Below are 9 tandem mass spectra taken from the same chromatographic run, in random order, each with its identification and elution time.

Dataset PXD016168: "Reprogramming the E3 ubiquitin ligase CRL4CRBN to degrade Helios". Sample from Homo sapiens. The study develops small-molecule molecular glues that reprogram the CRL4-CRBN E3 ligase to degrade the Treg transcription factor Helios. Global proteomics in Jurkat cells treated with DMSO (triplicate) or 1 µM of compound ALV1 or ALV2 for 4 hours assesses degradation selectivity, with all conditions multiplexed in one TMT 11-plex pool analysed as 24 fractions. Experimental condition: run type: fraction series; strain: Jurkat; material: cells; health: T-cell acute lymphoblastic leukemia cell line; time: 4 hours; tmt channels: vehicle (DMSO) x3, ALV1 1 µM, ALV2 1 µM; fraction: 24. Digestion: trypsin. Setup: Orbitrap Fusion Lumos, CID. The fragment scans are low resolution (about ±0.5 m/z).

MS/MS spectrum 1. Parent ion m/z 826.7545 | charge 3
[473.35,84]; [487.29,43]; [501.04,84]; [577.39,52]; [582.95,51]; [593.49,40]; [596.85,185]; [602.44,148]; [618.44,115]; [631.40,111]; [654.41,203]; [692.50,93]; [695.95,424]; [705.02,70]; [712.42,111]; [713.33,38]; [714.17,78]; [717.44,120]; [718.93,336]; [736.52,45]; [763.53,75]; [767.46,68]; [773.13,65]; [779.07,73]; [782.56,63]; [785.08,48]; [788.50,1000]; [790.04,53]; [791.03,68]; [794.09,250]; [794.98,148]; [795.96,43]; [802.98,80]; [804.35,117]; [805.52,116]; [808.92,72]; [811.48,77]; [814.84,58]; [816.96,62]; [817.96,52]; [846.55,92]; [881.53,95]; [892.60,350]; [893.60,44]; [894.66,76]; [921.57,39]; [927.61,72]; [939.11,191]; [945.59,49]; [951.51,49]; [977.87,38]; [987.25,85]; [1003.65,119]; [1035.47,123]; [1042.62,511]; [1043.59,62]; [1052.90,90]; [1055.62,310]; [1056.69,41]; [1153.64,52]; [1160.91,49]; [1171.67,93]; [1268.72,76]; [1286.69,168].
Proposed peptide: (tmt)-SLYVAEYHS(fo)EPVEDEK(tmt)P, strong, 90%
Fragment annotation: y2 = 473.35, b3 = 593.49, b8++ = 596.85, y3 = 602.44, b9++ = 654.41, b4 = 692.50, y10++ = 712.42, y4 = 717.44, b10++ = 718.93, b5 = 763.53, b11++ = 767.46, b16+++ = 788.50, y11++ = 794.09, b12++ = 816.96, y5 = 846.55, b13++ = 881.53, b6 = 892.60, b6 isotope = 893.60, y6-H2O = 927.61, b14++ = 939.11, y6 = 945.59, b15++ = 1003.65, y7 = 1042.62, y7 isotope = 1043.59, b7 = 1055.62, b7 isotope = 1056.69, y8-H2O = 1153.64, y8 = 1171.67, y9-H2O = 1268.72, y9 = 1286.69
Recorded at 99.1 min

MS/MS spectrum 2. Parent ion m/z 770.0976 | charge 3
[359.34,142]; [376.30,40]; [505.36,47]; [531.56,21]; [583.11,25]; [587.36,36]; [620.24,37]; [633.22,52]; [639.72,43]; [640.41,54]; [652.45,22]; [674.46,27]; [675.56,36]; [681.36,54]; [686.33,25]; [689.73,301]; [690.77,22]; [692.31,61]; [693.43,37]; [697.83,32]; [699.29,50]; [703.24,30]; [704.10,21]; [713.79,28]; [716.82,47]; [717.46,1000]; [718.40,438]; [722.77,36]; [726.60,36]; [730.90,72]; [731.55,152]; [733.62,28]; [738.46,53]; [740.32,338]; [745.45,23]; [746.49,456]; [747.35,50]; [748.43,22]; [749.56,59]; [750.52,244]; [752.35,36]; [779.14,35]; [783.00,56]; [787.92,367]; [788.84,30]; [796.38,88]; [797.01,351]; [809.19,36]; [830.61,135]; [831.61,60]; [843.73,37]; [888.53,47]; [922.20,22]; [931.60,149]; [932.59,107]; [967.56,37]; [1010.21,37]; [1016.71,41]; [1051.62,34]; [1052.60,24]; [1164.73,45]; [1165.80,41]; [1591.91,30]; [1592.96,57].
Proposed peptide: GIDIHGVPYVINVTLPDEK(tmt), very strong, 99%
Fragment annotation: y1-NH3 or y4++ = 359.34, y1 = 376.30, y2 = 505.36, b11++ = 583.11, b7-H2O = 674.46, b13++ = 689.73, b7 = 692.31, y4 = 717.46, y4 isotope = 718.40, b14++ = 740.32, b15-H2O++ or b15-NH3++ = 787.92, b15++ = 796.38, y12++ = 809.19, y5 = 830.61, y5 isotope = 831.61, y6 = 931.60, y6 isotope = 932.59, b10 = 1051.62, b10 isotope = 1052.60, b11 = 1164.73, b11 isotope = 1165.80, b15 = 1591.91
Recorded at 178.5 min

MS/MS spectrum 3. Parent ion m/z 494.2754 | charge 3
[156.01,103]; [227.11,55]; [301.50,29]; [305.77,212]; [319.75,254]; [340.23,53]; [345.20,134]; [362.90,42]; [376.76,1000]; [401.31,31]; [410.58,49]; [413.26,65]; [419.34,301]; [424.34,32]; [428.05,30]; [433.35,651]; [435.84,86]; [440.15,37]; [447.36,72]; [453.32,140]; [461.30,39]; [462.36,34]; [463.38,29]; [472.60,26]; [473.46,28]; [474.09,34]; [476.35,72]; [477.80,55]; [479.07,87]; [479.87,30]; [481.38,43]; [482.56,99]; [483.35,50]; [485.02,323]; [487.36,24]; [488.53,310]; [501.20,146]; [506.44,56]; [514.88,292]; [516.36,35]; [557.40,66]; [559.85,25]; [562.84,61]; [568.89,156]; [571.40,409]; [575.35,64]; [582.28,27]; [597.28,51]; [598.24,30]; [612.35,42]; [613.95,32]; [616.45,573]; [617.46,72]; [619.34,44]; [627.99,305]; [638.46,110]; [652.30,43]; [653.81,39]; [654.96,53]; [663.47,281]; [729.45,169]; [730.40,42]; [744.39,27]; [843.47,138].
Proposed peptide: (tmt)-DVGHNIYILAH, very strong, 99%
Fragment annotation: y1 = 156.01, b4++ = 319.75, y3 = 340.23, b1 = 345.20, b5++ = 376.76, b6++ = 433.35, y4 = 453.32, precursor-H2O+++ = 488.53, b3 = 501.20, b7++ = 514.88, y10++ = 568.89, b8++ = 571.40, y5 = 616.45, y5 isotope = 617.46, b9++ = 627.99, b4 = 638.46, b10++ = 663.47, y6 = 729.45, y6 isotope = 730.40, y7 = 843.47
Recorded at 73.3 min

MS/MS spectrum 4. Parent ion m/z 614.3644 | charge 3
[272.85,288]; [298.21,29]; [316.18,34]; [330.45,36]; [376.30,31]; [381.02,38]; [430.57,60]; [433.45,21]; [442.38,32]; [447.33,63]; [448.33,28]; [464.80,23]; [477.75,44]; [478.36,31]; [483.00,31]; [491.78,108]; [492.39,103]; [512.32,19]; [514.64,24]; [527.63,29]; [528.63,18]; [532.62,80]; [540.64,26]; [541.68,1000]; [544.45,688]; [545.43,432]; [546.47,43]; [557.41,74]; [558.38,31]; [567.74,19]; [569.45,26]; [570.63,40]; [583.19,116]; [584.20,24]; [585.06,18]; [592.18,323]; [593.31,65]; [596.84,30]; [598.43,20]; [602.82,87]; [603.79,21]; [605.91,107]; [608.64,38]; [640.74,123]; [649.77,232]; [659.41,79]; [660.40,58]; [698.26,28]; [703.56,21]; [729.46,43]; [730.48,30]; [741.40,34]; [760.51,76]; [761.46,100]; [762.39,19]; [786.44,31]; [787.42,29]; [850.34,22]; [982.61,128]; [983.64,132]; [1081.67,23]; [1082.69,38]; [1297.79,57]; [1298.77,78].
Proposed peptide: (tmt)-TLLGDGPVVTDPK(tmt)A, very strong, 99%
Fragment annotation: y3++ = 272.85, b7++ = 442.38, y2 = 447.33, b8++ = 491.78, b9++ = 541.68, y3 = 544.45, b3 = 557.41, b3 isotope = 558.38, b10-H2O++ = 583.19, b10++ = 592.18, b11-H2O++ or b11-NH3++ = 640.74, b11++ = 649.77, y4 = 659.41, b5 = 729.46, y5 = 760.51, b6 = 786.44, b8 = 982.61, b9 = 1081.67, b11 = 1297.79
Recorded at 117.6 min

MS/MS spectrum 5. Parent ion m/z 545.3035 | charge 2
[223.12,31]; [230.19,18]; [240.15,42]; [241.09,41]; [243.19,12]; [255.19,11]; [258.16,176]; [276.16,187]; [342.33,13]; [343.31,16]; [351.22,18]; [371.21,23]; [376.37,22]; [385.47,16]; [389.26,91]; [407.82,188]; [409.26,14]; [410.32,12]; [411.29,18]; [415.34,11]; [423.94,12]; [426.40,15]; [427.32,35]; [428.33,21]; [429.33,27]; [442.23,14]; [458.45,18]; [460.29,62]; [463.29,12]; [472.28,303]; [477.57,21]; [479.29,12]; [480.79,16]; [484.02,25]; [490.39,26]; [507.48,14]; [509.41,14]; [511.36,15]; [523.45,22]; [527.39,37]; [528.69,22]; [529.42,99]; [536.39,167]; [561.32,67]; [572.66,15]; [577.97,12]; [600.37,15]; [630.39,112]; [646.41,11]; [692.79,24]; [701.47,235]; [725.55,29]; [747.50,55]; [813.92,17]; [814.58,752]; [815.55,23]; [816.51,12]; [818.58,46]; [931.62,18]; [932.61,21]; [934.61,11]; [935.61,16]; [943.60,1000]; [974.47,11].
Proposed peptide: (tmt)-DLATALEQ, very strong, 98%
Fragment annotation: y2-H2O = 258.16, y2 = 276.16, y3-H2O = 371.21, y3 = 389.26, y4 = 460.29, b3 = 529.42, precursor-H2O++ = 536.39, y5 = 561.32, b4 = 630.39, b5 = 701.47, b6 = 814.58, b6 isotope = 815.55, b7 = 943.60
Recorded at 94.3 min

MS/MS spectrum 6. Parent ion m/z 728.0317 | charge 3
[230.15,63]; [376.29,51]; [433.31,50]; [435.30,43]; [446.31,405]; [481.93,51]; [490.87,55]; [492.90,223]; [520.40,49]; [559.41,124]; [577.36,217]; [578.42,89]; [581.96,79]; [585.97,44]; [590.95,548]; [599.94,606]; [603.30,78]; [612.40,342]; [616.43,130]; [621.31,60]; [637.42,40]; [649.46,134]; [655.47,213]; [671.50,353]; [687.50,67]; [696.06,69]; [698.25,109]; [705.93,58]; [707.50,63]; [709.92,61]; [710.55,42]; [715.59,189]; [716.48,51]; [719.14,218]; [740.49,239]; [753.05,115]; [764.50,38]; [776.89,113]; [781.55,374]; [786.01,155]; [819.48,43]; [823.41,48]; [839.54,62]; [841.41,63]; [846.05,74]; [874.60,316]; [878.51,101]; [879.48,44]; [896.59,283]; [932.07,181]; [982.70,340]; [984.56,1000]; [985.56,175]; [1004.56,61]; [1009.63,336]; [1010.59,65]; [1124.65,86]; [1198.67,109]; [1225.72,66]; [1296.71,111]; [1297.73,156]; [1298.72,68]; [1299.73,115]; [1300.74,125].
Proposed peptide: FATDGEGYK(tmt)PC(cam)DPQVIR, very strong, 99%
Fragment annotation: b4 = 435.30, y8++ = 492.90, b9-H2O++ = 590.95, b9++ = 599.94, b6-H2O = 603.30, y5 = 612.40, b6 = 621.31, y15+++ = 655.47, y9++ = 671.50, y10++ = 753.05, b12-H2O++ = 776.89, y11++ = 781.55, b12++ = 786.01, b8-H2O = 823.41, b8 = 841.41, y12++ = 846.05, y13++ = 874.60, y14++ = 932.07, y15++ = 982.70, y8 = 984.56, y8 isotope = 985.56, b16++ = 1004.56, b9 = 1198.67
Recorded at 56.2 min

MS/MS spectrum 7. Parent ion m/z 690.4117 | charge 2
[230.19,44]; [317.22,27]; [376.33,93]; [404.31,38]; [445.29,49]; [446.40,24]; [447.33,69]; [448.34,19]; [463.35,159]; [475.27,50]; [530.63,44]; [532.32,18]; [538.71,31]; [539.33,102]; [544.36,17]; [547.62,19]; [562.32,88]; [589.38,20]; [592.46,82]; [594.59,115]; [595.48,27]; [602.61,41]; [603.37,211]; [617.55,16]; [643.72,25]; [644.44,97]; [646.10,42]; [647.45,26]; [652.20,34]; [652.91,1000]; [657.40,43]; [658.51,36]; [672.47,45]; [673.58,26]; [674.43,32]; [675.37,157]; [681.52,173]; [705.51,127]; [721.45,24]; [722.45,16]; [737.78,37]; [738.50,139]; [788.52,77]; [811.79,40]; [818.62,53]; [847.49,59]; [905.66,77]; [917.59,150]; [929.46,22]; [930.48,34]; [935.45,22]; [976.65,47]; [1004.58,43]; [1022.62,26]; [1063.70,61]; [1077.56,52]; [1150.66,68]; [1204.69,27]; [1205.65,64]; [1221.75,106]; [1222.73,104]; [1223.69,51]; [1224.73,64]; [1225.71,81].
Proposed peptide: (tmt)-SSASILESK(tmt), very strong, 99%
Fragment annotation: b1 = 317.22, y1 or a2 = 376.33, b2 = 404.31, y2-H2O = 445.29, a3 = 447.33, y2 = 463.35, b3 = 475.27, b4-H2O = 544.36, b4 = 562.32, y3 = 592.46, a5 = 647.45, b5-H2O = 657.40, b5 = 675.37, precursor-H2O++ = 681.52, y4 = 705.51, b6 = 788.52, y5 = 818.62, y6 = 905.66, b7 = 917.59, b8 = 1004.58, y8 = 1063.70
Recorded at 60.0 min

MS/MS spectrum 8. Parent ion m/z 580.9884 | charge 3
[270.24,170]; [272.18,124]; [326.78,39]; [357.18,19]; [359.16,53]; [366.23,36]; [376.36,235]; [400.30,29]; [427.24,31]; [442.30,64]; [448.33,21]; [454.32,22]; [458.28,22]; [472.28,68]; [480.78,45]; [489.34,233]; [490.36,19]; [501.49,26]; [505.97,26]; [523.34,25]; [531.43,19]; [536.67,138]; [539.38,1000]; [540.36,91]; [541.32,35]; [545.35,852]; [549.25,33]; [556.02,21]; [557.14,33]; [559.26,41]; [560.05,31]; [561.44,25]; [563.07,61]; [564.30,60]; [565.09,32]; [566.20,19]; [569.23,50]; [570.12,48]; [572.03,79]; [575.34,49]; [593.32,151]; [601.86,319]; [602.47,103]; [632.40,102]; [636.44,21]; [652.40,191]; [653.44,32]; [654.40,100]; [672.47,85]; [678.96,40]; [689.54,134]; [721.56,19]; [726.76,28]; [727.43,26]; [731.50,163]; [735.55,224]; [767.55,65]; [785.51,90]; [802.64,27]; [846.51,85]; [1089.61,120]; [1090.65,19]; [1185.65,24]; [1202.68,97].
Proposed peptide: (tmt)-VATMVDNELPGLPR, very strong, 99%
Fragment annotation: y5++ = 270.24, y2 = 272.18, y6++ = 326.78, b2 = 400.30, y4 = 442.30, y8++ = 448.33, b7++ = 480.78, b3 = 501.49, y9++ = 505.97, y5 = 539.38, y5 isotope = 540.36, b8++ = 545.35, b9++ = 601.86, b4 = 632.40, y6 = 652.40, y6 isotope = 653.44, b11++ = 678.96, b5 = 731.50, b12++ = 735.55, b6 = 846.51, b8 = 1089.61, b8 isotope = 1090.65, b9-NH3 = 1185.65, b9 = 1202.68
Recorded at 151.1 min

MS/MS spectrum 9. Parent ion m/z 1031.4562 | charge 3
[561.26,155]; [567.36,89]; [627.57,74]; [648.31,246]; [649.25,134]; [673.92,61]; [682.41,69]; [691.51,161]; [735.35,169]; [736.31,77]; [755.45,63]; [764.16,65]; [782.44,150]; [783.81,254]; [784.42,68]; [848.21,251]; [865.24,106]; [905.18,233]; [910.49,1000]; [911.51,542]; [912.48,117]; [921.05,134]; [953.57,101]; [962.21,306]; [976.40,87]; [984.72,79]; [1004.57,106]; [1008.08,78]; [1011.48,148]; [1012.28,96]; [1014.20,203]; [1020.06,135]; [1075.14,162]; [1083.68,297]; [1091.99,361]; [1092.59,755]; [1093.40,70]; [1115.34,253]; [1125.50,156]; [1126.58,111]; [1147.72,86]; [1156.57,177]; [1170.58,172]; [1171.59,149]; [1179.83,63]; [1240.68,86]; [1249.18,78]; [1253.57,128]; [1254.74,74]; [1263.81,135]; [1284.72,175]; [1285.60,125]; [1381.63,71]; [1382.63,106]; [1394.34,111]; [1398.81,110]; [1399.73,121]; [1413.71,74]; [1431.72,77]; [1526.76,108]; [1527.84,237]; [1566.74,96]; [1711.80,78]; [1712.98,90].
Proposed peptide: (tmt)-SSYSQQPYNNQGQQQNM(ox)ESSGSQGGR, very strong, 99%
Fragment annotation: y6 = 561.26, b3 = 567.36, y12++ = 627.57, y7 = 648.31, y7 isotope = 649.25, y13-H2O++ = 682.41, y13++ = 691.51, y8 = 735.35, y8 isotope = 736.31, y14++ = 755.45, b5 = 782.44, y15++ = 783.81, y17++ = 905.18, b6 = 910.49, b6 isotope = 911.51, y18++ = 962.21, b15++ = 984.72, y10 = 1011.48, y10 isotope = 1012.28, y20++ = 1091.99, b17++ = 1115.34, y11 = 1125.50, y11 isotope = 1126.58, b8 = 1170.58, b8 isotope = 1171.59, b18++ = 1179.83, y12 = 1253.57, y12 isotope = 1254.74, y23++ = 1263.81, b9 = 1284.72, b9 isotope = 1285.60, b10 = 1398.81, b11 = 1526.76, y15 = 1566.74, b13 = 1711.80, b13 isotope = 1712.98
Recorded at 14.7 min